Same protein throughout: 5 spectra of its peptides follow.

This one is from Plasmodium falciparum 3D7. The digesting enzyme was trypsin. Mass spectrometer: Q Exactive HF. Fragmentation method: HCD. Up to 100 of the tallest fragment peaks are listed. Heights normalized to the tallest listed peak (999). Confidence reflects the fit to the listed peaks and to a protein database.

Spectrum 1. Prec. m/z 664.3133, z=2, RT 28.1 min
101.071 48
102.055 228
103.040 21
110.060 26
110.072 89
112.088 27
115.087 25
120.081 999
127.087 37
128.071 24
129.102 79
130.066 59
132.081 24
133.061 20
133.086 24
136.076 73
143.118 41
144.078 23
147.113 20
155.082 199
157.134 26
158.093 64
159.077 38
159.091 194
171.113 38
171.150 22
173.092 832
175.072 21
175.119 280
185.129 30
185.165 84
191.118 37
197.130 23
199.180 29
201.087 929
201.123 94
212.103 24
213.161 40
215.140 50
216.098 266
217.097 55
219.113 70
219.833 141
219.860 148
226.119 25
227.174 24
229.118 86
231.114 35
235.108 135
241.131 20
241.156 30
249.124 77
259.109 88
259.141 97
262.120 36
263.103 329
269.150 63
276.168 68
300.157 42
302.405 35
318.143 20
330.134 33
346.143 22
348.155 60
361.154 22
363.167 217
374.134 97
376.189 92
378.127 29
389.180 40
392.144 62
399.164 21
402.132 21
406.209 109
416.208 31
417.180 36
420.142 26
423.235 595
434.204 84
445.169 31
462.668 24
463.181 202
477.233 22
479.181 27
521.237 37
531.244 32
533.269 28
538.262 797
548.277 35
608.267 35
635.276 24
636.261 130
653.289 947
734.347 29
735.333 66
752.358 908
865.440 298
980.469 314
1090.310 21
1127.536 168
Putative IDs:
#1 AEFDIVN(deam)DFTR, 0.99
Assignments:
120.081	Imm-F
653.289	y5
201.087	b2
752.358	y6
173.092	a2
538.262	y4
423.235	y3
263.103	internal FD
980.469	y8
865.440	y7
175.119	y1
102.055	Imm-E
463.181	b4
1127.536	y9
235.108	internal FD-CO
636.261	y5-NH3
406.209	y3-NH3
374.134	internal EFD-H2O
259.141	y2-NH3
201.123	internal DI-CO
376.189	internal FDI
229.118	internal DI
185.165	internal IV-CO
249.124	internal FT
276.168	y2
735.333	y6-NH3
158.093	y1-NH3
392.144	internal EFD
348.155	b3
213.161	internal IV
521.237	y4-NH3
231.114	internal FT-H2O
445.169	b4-H2O
734.347	y6-H2O
378.127	internal N(deam)DF
479.181	internal N(deam)DFT
112.088	Imm-R-NH3
635.276	y5-H2O
318.143	y5-H2O 2+

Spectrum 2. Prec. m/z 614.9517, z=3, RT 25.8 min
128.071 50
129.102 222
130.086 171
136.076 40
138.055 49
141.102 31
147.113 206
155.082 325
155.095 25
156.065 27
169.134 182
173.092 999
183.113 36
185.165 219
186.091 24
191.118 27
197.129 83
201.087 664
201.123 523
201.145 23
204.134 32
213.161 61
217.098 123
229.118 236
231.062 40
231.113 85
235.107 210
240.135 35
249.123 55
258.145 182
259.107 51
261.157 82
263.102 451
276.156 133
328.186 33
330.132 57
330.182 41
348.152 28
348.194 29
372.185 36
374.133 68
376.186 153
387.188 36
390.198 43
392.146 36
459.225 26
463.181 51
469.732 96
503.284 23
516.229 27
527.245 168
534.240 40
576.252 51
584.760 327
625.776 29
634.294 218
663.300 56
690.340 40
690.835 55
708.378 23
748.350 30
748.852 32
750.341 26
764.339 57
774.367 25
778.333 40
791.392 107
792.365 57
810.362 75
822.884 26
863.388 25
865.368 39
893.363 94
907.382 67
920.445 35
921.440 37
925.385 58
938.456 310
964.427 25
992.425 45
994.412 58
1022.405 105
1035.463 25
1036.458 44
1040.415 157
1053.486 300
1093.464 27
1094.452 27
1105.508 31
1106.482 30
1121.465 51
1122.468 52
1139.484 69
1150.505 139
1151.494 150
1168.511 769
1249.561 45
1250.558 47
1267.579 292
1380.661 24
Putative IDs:
#1 AEFDIVN(deam)DFTREEEK, 0.99
Assignments:
173.092	a2
1168.511	y9
201.087	b2
201.123	internal DI-CO
263.102	internal FD
584.760	y9 2+
938.456	y7
1053.486	y8
1267.579	y10
229.118	internal DI
129.102	y1-H2O
185.165	internal IV-CO
634.294	y10 2+
235.107	internal FD-CO
147.113	y1
258.145	y2-H2O
130.086	y1-NH3
527.245	y8 2+
376.186	internal FDI
1151.494	y9-NH3
1150.505	y9-H2O
276.156	y2
791.392	y6
469.732	y7 2+
231.113	internal FT-H2O
374.133	internal EFD-H2O
213.161	internal IV
330.132	internal VN(deam)D
690.835	y11 2+
249.123	internal FT
576.252	y9-NH3 2+
463.181	b4
259.107	y4-NH3 2+
1250.558	y10-NH3
1249.561	y10-H2O
1036.458	y8-NH3
534.240	y4
690.340	y5
231.062	internal N(deam)D
921.440	y7-NH3
387.188	y3-H2O
392.146	internal EFD
920.445	y7-H2O
328.186	internal DIV
748.852	y12 2+ 13C
748.350	y12 2+
625.776	y10-NH3 2+
348.152	b3
516.229	y4-H2O
774.367	y6-NH3
1380.661	y11

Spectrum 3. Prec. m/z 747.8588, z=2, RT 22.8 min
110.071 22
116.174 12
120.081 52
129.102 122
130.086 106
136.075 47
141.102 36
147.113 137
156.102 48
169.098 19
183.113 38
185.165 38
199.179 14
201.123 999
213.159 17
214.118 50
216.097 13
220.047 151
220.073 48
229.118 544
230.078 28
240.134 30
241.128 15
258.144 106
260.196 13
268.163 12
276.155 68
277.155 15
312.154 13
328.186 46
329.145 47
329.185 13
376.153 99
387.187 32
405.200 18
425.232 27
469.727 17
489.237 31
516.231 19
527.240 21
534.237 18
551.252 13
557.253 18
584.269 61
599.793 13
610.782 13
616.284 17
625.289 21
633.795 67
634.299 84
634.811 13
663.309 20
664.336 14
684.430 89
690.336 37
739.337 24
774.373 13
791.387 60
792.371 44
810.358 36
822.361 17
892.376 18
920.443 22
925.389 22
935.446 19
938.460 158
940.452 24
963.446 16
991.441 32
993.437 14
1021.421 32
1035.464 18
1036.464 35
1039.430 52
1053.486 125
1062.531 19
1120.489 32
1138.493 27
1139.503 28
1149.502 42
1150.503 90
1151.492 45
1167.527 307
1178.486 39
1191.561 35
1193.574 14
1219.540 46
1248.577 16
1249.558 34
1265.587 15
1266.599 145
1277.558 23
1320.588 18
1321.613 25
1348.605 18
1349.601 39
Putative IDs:
#1 DIVNDFTREEEK, 0.99
Assignments:
201.123	a2
229.118	b2
1167.527	y9
938.460	y7
1266.599	y10
147.113	y1
1053.486	y8
129.102	y1-H2O
130.086	y1-NH3
258.144	y2-H2O
1150.503	y9-NH3
634.299	y10 2+ 13C
276.155	y2
633.795	y10 2+
584.269	y9 2+
791.387	y6
120.081	Imm-F
214.118	internal VN
329.145	internal VND
328.186	b3
1219.540	b10
1149.502	y9-H2O
185.165	internal IV-CO
690.336	y5
1191.561	a10
1036.464	y8-NH3
1249.558	y10-NH3
387.187	y3-H2O
230.078	internal ND
739.337	precursor-NH3 2+
920.443	y7-H2O
625.289	y10-NH3 2+
527.240	y8 2+
516.231	y4-H2O
534.237	y4
557.253	b5
405.200	y3
1348.605	b11
1035.464	y8-H2O
469.727	y7 2+
213.159	internal IV
1248.577	y10-H2O
774.373	y6-NH3

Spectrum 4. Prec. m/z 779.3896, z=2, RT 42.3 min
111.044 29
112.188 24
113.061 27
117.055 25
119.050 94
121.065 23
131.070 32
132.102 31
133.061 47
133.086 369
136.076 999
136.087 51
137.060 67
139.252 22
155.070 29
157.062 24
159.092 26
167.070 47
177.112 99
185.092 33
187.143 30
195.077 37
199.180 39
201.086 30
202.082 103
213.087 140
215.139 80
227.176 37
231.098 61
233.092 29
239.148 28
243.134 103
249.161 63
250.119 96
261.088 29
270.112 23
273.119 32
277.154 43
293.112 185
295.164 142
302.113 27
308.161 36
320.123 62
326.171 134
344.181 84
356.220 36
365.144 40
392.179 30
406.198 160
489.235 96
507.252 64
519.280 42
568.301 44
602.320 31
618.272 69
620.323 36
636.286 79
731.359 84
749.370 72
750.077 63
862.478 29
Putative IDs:
#1 ETLYELIEASNYL, 0.99
Assignments:
136.076	Imm-Y
293.112	internal YE
406.198	internal LYE
295.164	y2
213.087	b2-H2O
326.171	b3-H2O
243.134	internal EL
202.082	internal SN
489.235	b4-H2O
344.181	b3
731.359	b6-H2O
215.139	internal TL
636.286	b5
749.370	b6
618.272	b5-H2O
507.252	b4
231.098	b2
277.154	y2-H2O
519.280	internal LYEL
365.144	internal SNY
199.180	internal LI-CO
227.176	internal LI
356.220	internal ELI
273.119	internal ASN
132.102	y1
187.143	internal TL-CO
201.086	internal EA
392.179	y3-NH3

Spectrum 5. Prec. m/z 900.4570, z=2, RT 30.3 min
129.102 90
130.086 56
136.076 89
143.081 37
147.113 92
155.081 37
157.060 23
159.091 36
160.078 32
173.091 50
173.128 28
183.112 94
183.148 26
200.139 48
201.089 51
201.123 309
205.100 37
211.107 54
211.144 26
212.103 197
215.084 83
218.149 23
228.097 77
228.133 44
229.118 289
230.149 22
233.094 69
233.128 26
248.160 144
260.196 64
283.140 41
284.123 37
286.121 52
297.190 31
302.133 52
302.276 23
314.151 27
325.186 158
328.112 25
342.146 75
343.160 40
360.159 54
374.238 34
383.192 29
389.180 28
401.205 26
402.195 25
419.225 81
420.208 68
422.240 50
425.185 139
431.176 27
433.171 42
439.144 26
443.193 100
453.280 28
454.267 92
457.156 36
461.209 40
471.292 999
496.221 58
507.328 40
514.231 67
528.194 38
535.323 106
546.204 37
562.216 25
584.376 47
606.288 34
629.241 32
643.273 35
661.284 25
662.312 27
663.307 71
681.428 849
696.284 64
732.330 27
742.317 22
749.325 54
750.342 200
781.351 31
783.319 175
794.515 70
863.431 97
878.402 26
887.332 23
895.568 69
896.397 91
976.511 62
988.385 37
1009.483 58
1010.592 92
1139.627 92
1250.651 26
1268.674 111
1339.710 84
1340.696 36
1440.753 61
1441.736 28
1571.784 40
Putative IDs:
#1 EVMTAEEDTIPLPNIK, 0.99
Assignments:
471.292	y4
681.428	y6
201.123	a2
229.118	b2
212.103	internal PN
325.186	internal LPN
1268.674	y11
535.323	internal PLPNI
443.193	b4-H2O
147.113	y1
1139.627	y10
1010.592	y9
454.267	y4-NH3
129.102	y1-H2O
1339.710	y12
215.084	internal MT-H2O
342.146	b3-H2O
794.515	y7
233.094	internal MT
895.568	y8
514.231	b5-H2O
260.196	y2
1440.753	y13
130.086	y1-NH3
360.159	b3
211.107	b2-H2O
302.133	internal TAE
173.091	internal TA
422.240	internal PLPN
200.139	internal NI-CO
584.376	y5
228.133	internal NI
461.209	b4
1571.784	y14
284.123	internal TAE-H2O
988.385	b9-H2O
205.100	internal MT-CO
155.081	internal TA-H2O
643.273	b6-H2O
374.238	y3
453.280	y4-H2O
431.176	internal TAEE
183.148	internal IP-CO
1250.651	y11-H2O
211.144	internal IP
661.284	b6

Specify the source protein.
Suppressor of kinetochore protein 1, putative (PF3D7_1367000, Q8ID38).

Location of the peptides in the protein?
EVMTAEEDTIPLPNIK (34-49), ETLYELIEASNYL (97-109), AEFDIVNDFTR (136-146), AEFDIVNDFTREEEK (136-150), DIVNDFTREEEK (139-150).

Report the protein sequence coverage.
27% of the protein: 44 of 162 residues.